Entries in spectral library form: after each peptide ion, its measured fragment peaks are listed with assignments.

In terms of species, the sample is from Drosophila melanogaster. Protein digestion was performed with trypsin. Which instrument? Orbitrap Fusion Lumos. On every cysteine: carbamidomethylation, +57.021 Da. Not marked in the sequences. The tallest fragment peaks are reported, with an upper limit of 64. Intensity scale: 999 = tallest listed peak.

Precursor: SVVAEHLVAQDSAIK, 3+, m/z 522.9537
133.86 13
147.11 22 y(1)
159.11 471 a(2)
174.24 15
187.11 136 b(2)
239.10 60
301.06 50
338.15 23 internal AEH
407.21 36
418.26 31 y(4)
419.03 25
437.21 26
451.23 29 internal AEHL
461.86 24
550.30 96
641.85 22
649.37 50
661.35 49 y(6)
701.38 53
732.39 174 y(7)
742.40 37
830.43 41
831.45 188 y(8)
832.44 60
944.53 123 y(9)
1081.60 203 y(10)
1121.56 44
1281.69 235 y(12)
1380.75 999 y(13)
ID confidence: 0.99

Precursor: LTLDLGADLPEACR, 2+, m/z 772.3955
187.14 63 a(2)
197.13 51 b(2)-H2O
199.18 48
215.14 83 b(2)
237.75 42
310.21 63 b(3)-H2O
330.17 44 internal TLD
425.23 68 b(4)-H2O
443.25 151 b(4)
528.34 51
556.32 66
596.79 85
605.80 125
632.28 361 y(5)
639.82 66
745.37 178 y(6)
766.76 66
799.41 80 b(8)
860.39 281 y(7)
876.47 132
885.95 83
927.49 105
928.52 101
931.42 240 y(8)
988.44 999 y(9)
989.47 205
991.51 603
993.46 75
995.50 102
1101.52 290 y(10)
1104.59 108
1109.53 120
1192.57 172
1210.58 122
1216.56 490 y(11)
1329.63 147 y(12)
ID confidence: 0.99